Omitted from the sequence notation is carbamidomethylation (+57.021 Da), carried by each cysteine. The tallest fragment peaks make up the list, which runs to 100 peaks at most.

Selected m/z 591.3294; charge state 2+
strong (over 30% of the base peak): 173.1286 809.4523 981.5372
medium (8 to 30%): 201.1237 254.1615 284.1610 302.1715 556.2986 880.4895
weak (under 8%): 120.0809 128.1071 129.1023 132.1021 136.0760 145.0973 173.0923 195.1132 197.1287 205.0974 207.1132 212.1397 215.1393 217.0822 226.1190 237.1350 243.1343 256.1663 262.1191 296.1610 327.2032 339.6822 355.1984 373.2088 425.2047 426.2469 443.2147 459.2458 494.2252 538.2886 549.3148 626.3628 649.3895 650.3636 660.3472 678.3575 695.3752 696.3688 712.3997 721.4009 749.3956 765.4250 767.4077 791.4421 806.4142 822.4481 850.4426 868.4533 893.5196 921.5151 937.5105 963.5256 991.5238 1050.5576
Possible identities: {"SITAPRPPTEL": "99%"}
Mods: none
Error: -0.8 ppm
Intensity explained: 87%
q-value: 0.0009
Neutral mass: 1180.644 Da
Stretches of unproven order: S1-I2, P8-T9
Peak identities: 132.1021: y1, 145.0973: TA-CO internal, 173.0923: TA internal, 173.1286: a2, 195.1132: PP internal, 197.1287: IT-H2O internal, 201.1237: b2, 215.1393: IT internal, 243.1343: y2-H2O, 254.1615: PR internal, 284.1610: b3-H2O, 296.1610: PPT internal, 302.1715: b3, 355.1984: b4-H2O, 373.2088: b4, 425.2047: PPTE internal, 426.2469: TAPR internal, 459.2458: y4, 538.2886: y5-H2O, 549.3148: PRPPT internal, 556.2986: y5, 626.3628: b6, 678.3575: PRPPTE internal, 695.3752: y6-NH3, 712.3997: y6, 791.4421: y7-H2O, 809.4523: y7, 880.4895: y8, 893.5196: a9, 921.5151: b9, 963.5256: y9-H2O, 981.5372: y9, 1050.5576: b10

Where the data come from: The sample is from Caenorhabditis elegans. Experimental condition: strain: syp-4::ha(ie29); gfp::cosa-1(meIs8); genotype: HA-tagged SYP-4, GFP-tagged COSA-1; material: meiotic nuclei from germline; time: young adult (48 hours after L1); medium: peptone-enriched nematode growth medium with E. coli OP50; treatment: bait: anti-HA antibody (SYP-4::HA); extract: anti-HA immunoprecipitation, in-gel digestion. The enzyme used for digestion was chymotrypsin.